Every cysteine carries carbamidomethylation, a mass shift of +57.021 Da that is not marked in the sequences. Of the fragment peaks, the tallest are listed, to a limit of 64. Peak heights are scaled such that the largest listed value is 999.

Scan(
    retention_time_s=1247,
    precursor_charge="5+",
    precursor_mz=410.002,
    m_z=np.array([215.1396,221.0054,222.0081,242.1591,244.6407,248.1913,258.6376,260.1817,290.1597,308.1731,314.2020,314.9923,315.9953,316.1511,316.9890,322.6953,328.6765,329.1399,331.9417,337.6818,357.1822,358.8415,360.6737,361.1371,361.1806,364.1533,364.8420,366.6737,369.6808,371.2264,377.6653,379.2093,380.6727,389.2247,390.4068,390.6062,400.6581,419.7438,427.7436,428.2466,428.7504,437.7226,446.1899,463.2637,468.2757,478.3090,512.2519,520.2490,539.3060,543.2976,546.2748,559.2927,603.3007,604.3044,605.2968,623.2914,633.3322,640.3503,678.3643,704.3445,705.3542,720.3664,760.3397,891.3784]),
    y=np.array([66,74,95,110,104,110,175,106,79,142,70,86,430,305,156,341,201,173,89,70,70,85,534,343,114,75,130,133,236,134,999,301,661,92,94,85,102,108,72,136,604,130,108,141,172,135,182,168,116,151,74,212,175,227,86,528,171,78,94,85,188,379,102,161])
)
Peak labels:
y(2) +YK(+4.03) 314.20
y(3) +G 371.23
y(4) +P 468.28
y(7)^2 +PR(+6.02)E 428.75
b(3) +HGL 308.17
b(4) +A 379.21
b(5)^2 +H 258.64
b(6)^2 +D 316.15
b(7) +E 760.34
b(7)^2 380.67
b(8) +M 891.38
b(8)^2 446.19
b(9)^2 +K(+4.03) 512.25
y(7)-H2O^2 419.74
y(8)-H3PO4^2 463.26
b(3)-H2O 290.16
prec-H3PO4^5 390.41
int(PR(+6.02)E) 389.22
int(PR(+6.02)EPG) 543.30
prec-H3PO4^5 iso1 390.61
Possible peptides:
1) HGLAHDEMK(+4.03)S(+79.97)PR(+6.02)EPGYK(+4.03): 99%
Modified residues: a SILAC label on K9, phosphorylation on S10, a heavy SILAC label on R12 and a SILAC label on K17 | Chemical formula: C78[13C]6H123[2H]8N26O29PS | Monoisotopic mass: 2044.9737 Da | Explained intensity: 32% | Cleavages seen: 11 of 16 | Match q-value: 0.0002 | Protein: Thyroid hormone receptor-associated protein 3 (THRAP3, Q9Y2W1) | Position in protein: 689-705

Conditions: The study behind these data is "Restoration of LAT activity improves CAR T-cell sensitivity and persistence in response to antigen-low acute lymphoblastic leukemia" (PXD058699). Organism(s): Homo sapiens. Sample details: strain: Jurkat (CD22BBz CAR clone) co-incubated with NALM6; material: cells; time: 15 min co-incubation; extract: phosphopeptides (TiO2 and Fe-NTA enrichment); fraction: high pH fraction 6. The sample was digested using trypsin. Fragmentation was carried out by HCD, with Q Exactive HF-X as the instrument.